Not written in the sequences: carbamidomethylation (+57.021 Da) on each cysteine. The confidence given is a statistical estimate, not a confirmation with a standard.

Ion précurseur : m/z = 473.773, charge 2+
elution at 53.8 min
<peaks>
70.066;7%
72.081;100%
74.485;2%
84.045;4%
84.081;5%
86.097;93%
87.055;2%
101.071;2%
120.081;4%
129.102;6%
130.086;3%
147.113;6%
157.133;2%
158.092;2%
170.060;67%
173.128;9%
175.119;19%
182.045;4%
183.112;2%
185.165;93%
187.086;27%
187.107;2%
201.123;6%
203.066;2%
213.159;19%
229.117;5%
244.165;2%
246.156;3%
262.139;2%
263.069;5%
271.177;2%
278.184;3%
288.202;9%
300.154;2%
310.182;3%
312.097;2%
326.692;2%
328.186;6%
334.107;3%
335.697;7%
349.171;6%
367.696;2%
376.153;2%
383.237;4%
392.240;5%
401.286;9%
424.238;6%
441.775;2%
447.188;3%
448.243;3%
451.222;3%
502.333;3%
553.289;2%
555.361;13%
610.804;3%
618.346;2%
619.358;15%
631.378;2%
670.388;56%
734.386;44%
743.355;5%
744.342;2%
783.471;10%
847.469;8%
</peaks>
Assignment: VLDM[+15.9949]ALLR
Confidence: 0.99
Could also be: none
Modified residues: oxidation on M4 | Calculated mass: 945.5317 Da | Intensity explained: 73% | Taxon: Segatella baroniae | Residues the ladder does not order: M4-A5
Annotation: imm V (72.08), imm L/I (86.10), y1-NH3 (158.09), y1 (175.12), a2 (185.17), internal-LD-CO (201.12), b2 (213.16), internal-LD (229.12), internal-DM[+15.9949] (263.07), y2-NH3 (271.18), y5-CH4SO++ (278.18), y2 (288.20), y5++ (310.18), b3 (328.19), internal-DM[+15.9949]A (334.11), y6-CH4SO++ (335.70), y6++ (367.70), internal-LDM[+15.9949] (376.15), y7-CH4SO++ (392.24), y3 (401.29), y7++ (424.24), precursor-CH4SO++ (441.78), internal-LDM[+15.9949]A (447.19), y5-CH4SO (555.36), y5 (619.36), y6-CH4SO (670.39), y6 (734.39), y7-CH4SO (783.47), y7 (847.47)

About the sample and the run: Sample origin: Segatella baroniae B14. Cleavage enzyme: trypsin. Mass spectrometer: Q Exactive HF. Fragmentation method: HCD.